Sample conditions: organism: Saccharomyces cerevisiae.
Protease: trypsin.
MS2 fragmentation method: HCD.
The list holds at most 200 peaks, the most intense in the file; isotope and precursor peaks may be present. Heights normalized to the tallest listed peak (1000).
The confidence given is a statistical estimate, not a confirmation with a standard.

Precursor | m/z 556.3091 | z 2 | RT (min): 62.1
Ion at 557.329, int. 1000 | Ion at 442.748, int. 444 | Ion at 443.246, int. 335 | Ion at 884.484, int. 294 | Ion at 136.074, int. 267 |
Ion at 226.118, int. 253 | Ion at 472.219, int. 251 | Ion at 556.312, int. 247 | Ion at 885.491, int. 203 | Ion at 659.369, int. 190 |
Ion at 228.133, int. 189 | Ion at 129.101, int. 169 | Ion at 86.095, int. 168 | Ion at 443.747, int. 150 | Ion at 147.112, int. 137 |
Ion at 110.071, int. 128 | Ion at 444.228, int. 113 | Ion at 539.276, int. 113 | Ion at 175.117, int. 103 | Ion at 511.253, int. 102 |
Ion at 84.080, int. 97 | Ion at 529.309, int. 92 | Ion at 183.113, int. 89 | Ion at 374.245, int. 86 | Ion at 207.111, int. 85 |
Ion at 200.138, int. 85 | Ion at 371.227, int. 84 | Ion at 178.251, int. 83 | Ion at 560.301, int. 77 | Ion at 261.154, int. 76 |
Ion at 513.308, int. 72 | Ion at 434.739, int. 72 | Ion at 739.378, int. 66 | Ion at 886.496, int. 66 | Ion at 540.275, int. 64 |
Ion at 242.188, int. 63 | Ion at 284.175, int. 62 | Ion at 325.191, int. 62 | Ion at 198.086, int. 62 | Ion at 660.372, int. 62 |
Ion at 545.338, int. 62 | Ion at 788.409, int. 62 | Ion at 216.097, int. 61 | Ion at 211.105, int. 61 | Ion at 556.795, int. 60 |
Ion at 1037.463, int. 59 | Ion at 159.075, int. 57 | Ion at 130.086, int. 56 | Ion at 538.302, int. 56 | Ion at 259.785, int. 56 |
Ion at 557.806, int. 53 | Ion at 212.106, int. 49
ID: LNPQVADINK (confidence 0.99)
Monoisotopic mass: 1110.6033 Da; Explained intensity: 46%; Bond coverage: 7 of 9; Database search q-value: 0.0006; Precursor neutral mass: 1110.604 Da; Order not shown by the fragments: L1-N2, A6-D7
What each peak is:
| m/z | ion |
|---|---|
| 84.080 | imm K-NH3 |
| 86.095 | imm L/I |
| 129.101 | y1-H2O |
| 130.086 | y1-NH3 |
| 147.112 | y1 |
| 200.138 | a2 |
| 211.105 | b2-NH3 |
| 226.118 | int(PQ) |
| 228.133 | b2 |
| 261.154 | y2 |
| 325.191 | b3 |
| 374.245 | y3 |
| 442.748 | y8^2 |
| 443.246 | y8^2 M+1 |
| 443.747 | y8^2 M+2 |
| 560.301 | y5 |
| 659.369 | y6 |
| 660.372 | y6 M+1 |
| 884.484 | y8 |
| 885.491 | y8 M+1 |
| 886.496 | y8 M+2 |